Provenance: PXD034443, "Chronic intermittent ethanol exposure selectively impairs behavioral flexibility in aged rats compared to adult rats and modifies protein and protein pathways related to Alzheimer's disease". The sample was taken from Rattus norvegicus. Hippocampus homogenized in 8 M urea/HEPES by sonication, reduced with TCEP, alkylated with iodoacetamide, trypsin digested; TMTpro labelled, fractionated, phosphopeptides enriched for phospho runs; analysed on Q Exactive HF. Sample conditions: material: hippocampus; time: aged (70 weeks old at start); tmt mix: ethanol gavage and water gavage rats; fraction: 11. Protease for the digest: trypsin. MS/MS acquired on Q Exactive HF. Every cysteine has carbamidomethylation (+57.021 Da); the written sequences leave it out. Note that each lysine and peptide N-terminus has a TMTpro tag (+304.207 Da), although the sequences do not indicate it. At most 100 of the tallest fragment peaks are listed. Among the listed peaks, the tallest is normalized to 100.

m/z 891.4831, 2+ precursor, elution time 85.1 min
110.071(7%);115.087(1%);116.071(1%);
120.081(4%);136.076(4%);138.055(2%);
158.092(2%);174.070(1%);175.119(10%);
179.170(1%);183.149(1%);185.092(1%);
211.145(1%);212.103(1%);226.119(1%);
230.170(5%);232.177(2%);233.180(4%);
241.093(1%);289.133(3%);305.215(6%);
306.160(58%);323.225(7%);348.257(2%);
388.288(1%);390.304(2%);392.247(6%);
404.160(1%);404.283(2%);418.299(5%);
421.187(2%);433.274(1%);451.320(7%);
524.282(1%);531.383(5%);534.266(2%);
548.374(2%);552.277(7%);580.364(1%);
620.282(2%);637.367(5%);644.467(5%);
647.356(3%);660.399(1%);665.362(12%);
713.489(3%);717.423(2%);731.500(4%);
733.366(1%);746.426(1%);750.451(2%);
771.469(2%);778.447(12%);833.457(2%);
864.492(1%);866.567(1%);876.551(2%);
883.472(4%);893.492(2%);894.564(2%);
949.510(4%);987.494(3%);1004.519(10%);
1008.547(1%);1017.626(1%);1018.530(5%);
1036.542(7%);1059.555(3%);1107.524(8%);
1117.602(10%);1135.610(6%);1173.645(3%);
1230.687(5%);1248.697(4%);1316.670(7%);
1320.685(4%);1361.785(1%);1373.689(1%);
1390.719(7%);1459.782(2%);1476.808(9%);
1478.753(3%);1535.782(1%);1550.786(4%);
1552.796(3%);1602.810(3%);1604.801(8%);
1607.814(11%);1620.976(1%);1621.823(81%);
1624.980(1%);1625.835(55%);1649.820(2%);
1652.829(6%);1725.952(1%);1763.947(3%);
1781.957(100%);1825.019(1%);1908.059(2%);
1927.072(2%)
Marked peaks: 158.092: y1-NH3 | 175.119: y1 | 289.133: y2-NH3 | 305.215: intact tag | 306.160: y2 | 392.247: b1 | 404.160: y3-NH3 | 421.187: y3 | 524.282: a2 | 534.266: y4 | 552.277: b2 | 637.367: a3 | 647.356: y5 | 665.362: b3 | 746.426: y6 | 750.451: a4 | 778.447: b4 | 833.457: y7 | 949.510: b6 | 987.494: y9-NH3 | 1004.519: y9 | 1008.547: a7 | 1018.530: b7-H2O | 1036.542: b7 | 1117.602: y10 | 1135.610: b8 | 1230.687: y11 | 1248.697: b9 | 1361.785: b10 | 1373.689: y12-NH3 | 1390.719: y12 | 1459.782: b11-NH3 | 1476.808: b11 | 1781.957: prec
Peptide matches:
- SCLINGSVLLDMR [confident]
Mods: only the fixed ones
Molecular formula: C69[13C]7H133N19[15N]2O23S2
Precursor error: +0.9 ppm
Intensity explained: 49%
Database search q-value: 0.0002
Residues whose order the peaks leave open: N5-G6